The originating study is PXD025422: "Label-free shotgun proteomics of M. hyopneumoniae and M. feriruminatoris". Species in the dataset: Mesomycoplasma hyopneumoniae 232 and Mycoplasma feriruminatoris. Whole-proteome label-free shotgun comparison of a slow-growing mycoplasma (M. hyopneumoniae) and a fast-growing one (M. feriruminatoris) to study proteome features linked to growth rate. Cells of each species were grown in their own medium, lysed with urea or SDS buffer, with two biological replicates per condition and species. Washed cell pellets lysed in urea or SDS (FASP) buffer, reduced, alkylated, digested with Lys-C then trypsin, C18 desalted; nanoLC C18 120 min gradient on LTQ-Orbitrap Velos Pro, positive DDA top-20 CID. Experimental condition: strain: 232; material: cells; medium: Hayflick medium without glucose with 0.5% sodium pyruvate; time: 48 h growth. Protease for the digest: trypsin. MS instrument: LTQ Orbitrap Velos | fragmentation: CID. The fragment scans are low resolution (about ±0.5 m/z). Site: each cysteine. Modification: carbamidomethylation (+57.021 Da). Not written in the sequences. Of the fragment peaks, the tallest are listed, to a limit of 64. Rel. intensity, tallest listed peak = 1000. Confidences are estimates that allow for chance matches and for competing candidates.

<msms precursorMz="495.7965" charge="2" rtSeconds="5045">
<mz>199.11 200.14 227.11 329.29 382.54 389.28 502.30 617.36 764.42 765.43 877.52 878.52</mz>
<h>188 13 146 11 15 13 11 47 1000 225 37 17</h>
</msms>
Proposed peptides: {"IIFDLIEK": 0.99}
Mods: none | Molecular formula: C48H79N9O13 | Calculated mass: 989.5797 Da | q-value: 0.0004 | Species: Mesomycoplasma hyopneumoniae | Measured neutral mass: 989.578 Da | Order not fixed by the main ion series: I6-K8
Annotated peaks: 389.28 [y3 +IEK], 502.30 [y4 +L], 617.36 [y5 +D], 764.42 [y6 +F], 877.52 [y7 +I], 227.11 [b2 +II], 199.11 [a2], 765.43 [y6 M+1], 878.52 [y7 M+1]